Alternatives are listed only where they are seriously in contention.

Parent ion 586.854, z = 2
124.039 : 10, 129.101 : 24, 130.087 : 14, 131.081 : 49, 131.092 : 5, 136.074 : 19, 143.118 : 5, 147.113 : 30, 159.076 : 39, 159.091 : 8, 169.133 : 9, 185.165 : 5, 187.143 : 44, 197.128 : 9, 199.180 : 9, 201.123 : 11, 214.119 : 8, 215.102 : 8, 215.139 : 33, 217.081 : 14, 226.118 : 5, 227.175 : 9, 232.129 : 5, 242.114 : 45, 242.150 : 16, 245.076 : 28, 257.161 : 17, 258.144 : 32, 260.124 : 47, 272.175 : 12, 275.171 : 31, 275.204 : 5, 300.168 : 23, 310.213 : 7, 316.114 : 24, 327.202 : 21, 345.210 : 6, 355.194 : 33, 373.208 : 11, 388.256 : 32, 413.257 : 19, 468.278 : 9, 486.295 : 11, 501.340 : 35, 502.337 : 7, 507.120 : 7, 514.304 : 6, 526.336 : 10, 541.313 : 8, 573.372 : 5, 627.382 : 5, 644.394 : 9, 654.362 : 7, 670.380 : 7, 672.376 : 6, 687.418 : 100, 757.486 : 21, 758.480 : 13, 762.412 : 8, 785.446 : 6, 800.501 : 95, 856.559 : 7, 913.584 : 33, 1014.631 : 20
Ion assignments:
- 129.101: y1-H2O
- 130.087: y1-NH3
- 131.081: a2
- 147.113: y1
- 159.076: b2
- 159.091: imm. W
- 187.143: internal TL-CO
- 197.128: internal TL-H2O
- 199.180: internal LL-CO
- 215.139: internal TL
- 227.175: internal LL
- 232.129: a3
- 242.114: b3-H2O
- 242.150: internal IQ
- 257.161: y2-H2O
- 258.144: y2-NH3
- 260.124: b3
- 272.175: internal LW-CO
- 275.171: y2
- 300.168: internal LW
- 345.210: a4
- 355.194: b4-H2O
- 373.208: b4
- 388.256: y3
- 413.257: internal LLW
- 468.278: b5-H2O
- 486.295: b5
- 501.340: y4
- 514.304: internal TLLW
- 526.336: internal LLWL
- 541.313: internal WLIQ
- 654.362: b6-H2O
- 672.376: b6
- 687.418: y5
- 800.501: y6
- 913.584: y7
- 1014.631: y8
Candidate sequences:
- SATLLWLIQK: 99%
Modifications: none; Matched intensity: 77%; Order not shown by the fragments: S1-A2

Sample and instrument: The analysed material came from Cricetulus griseus. Sample details: strain: CHO-K1 (monoclonal antibody producing); material: cells; medium: SFM-II; treatment: temperature shift to 31 °C. Cleaved with trypsin. Spectra were acquired by HCD fragmentation; the instrument was Orbitrap Eclipse.